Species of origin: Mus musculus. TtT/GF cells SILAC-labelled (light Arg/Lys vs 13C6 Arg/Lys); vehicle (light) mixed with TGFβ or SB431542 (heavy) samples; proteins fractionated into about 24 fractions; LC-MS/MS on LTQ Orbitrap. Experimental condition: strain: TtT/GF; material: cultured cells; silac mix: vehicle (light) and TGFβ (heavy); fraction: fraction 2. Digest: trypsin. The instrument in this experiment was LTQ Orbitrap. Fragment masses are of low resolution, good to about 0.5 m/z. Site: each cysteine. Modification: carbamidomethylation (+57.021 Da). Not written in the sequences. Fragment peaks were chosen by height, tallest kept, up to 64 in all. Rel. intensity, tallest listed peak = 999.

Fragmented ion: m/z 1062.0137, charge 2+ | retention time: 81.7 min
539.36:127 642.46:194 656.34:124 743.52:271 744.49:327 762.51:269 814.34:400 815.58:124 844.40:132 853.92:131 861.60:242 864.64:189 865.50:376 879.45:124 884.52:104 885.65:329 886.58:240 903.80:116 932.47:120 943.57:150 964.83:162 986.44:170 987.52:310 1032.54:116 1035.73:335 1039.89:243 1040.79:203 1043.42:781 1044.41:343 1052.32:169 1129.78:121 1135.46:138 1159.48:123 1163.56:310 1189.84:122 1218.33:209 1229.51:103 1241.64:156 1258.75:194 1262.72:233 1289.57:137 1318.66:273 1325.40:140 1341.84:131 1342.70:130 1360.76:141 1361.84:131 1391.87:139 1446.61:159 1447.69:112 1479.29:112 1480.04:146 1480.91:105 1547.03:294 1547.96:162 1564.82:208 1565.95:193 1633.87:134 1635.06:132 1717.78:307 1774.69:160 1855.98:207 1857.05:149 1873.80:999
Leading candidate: NSEICQEVQAVCDALGVPK(+6.02)
Confidence: almost certain, 99%
PTMs: a heavy SILAC label on K19 | Elemental formula: C81[13C]6H145N25O32S2 | Monoisotopic mass: 2122.0130 Da | Mass error: -0.1 ppm | Backbone bonds with an ion: 9 of 18 | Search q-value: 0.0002 | Source protein: Protein FAM98B (Fam98b, Q80VD1) | Position in protein: 143-161
Explained peaks: 865.50 = y8, 1035.73 = y10 +AV, 1163.56 = y11 +Q, 1262.72 = y12 +V, 1391.87 = y13 +E, 861.60 = b7, 1159.48 = b10 +VQA, 1258.75 = b11 +V, 1717.78 = b15, 1774.69 = b16 +G, 1873.80 = b17 +V, 844.40 = b7-NH3, 943.57 = b8-NH3, 1241.64 = b11-NH3, 1855.98 = b17-H2O, 932.47 = a8, 1857.05 = b17-H2O isotope